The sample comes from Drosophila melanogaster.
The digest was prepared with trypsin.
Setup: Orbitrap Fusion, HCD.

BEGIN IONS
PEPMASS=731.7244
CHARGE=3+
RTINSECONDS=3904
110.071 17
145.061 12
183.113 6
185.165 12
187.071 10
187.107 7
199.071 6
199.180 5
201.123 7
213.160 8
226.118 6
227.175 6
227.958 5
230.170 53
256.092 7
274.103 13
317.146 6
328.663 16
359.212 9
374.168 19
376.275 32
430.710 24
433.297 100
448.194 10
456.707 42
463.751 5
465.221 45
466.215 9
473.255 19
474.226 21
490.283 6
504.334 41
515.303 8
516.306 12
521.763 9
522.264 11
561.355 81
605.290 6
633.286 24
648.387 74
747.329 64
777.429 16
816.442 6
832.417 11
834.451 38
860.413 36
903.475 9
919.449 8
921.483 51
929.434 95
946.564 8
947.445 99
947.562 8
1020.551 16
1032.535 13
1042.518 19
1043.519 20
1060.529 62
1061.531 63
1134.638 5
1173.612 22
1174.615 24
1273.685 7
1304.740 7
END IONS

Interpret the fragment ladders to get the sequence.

The neutral mass is 2192.151 Da for the 3+ precursor at m/z 731.7244.

Series: y; read from: C-terminus; start: water plus a proton (19.018):
y1 376.275: +357.257 = K(+229.16)
y2 433.297: +57.022 = G
y3 504.334: +71.037 = A
y4 561.355: +57.021 = G
y5 648.387: +87.032 = S
y6 777.429: +129.042 = E
y7 834.451: +57.022 = G
y8 921.483: +87.032 = S
y9 1020.551: +99.068 = V
What is left from the last y ion to MH+: 1172.61 = a gap, left open

The b series is read from the N-terminus and starts from a proton (1.007):
b1 359.212: +358.205 = E with the terminal +229.16
b2 473.255: +114.043 = N
b3 633.286: +160.031 = C(+57.02)
b4 747.329: +114.043 = N
b5 860.413: +113.084 = L/I
b6 947.445: +87.032 = S
b7 1060.529: +113.084 = L/I
b8 1173.612: +113.083 = L/I

The sequence assigned to this spectrum is [+229.1629]-ENC[+57.0215]NLSIIVSGESGAGK[+229.1629], and its computed mass is 2192.151 Da. The steps do not tell L from I, so the letters chosen there are not shown by the ladders.

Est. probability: 0.99
Interpreted peaks:
- y(1), 376.275
- y(2), 433.297
- y(3), 504.334
- y(4), 561.355
- y(5), 648.387
- y(6), 777.429
- y(7), 834.451
- y(8), 921.483
- y(9), 1020.551
- b(1), 359.212
- b(2), 473.255
- b(3), 633.286
- b(4), 747.329
- b(5), 860.413
- b(6), 947.445
- b(7), 1060.529
- b(8), 1173.612
- y(7)-H2O, 816.442
- y(8)-H2O, 903.475
- b(6)-H2O, 929.434
- b(7)-H2O, 1042.518
- a(3), 605.290
- a(5), 832.417
- a(6), 919.449
- a(7), 1032.535
- internal-SG, 145.061
- internal-LS-H2O, 183.113
- internal-IV-CO, 185.165
- internal-GE, 187.071
- internal-VS, 187.107
- internal-II-CO, 199.180
- internal-LS, 201.123
- internal-IV, 213.160
- internal-II, 227.175
- internal-SGE-H2O, 256.092
- internal-SGE, 274.103
- intact tag, 230.170
- b(7)-H2O 13C, 1043.519
- b(7) 13C, 1061.531
- b(8) 13C, 1174.615